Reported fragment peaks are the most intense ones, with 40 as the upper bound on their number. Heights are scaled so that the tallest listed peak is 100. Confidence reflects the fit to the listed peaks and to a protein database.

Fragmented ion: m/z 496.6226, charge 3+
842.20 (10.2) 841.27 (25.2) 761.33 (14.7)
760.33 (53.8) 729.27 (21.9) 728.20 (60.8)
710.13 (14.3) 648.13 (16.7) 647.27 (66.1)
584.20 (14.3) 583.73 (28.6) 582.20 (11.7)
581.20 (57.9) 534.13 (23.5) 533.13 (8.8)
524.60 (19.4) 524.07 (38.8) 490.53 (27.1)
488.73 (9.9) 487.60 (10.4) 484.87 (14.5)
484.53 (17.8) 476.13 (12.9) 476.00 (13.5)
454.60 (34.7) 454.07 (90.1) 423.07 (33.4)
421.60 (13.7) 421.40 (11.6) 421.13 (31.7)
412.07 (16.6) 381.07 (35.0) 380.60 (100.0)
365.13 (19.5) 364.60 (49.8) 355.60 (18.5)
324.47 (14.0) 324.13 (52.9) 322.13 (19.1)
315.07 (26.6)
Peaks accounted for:
- y2 +FR, 322.13
- y3 +T, 423.07
- y5 +SA, 581.20
- y6 +F, 728.20
- y6++, 364.60
- y7 +L, 841.27
- y7++, 421.13
- b2 +[TMTpro]-QT, 534.13
- b3 +L, 647.27
- b4 +L, 760.33
- b5++ +F, 454.07
- b7++ +SA, 533.13
- b8++ +T, 583.73
- y4-H2O, 476.13
- parent-H2O+++, 490.53
- y5 isotope, 582.20
- b3 isotope, 648.13
- y6 isotope, 729.27
- b4 isotope, 761.33
- y7 isotope, 842.20
Sequence: [TMTpro]-QTLLFSATFR, very strong
Modified residues: a TMTpro tag on the N-terminus; Molecular formula: C63[13C]7H111N15[15N]2O18; Theoretical neutral mass: 1486.8469 Da; Precursor error: -0.6 ppm; Share of listed intensity explained: 57%; Cleavages seen: 6 of 9; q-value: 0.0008; Protein's organism: Homo sapiens; Order taken from the database: Q1-T2, S6-A7, F9-R10

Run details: The analysed material came from Homo sapiens. The sample: material: pluripotent stem cell chromatin; extract: anti-PCGF3+5 chromatin immunoprecipitation (RIME). Digestion was done with trypsin. How were the spectra acquired? On Orbitrap Fusion Lumos, using CID. The fragment scans are low resolution (about ±0.5 m/z).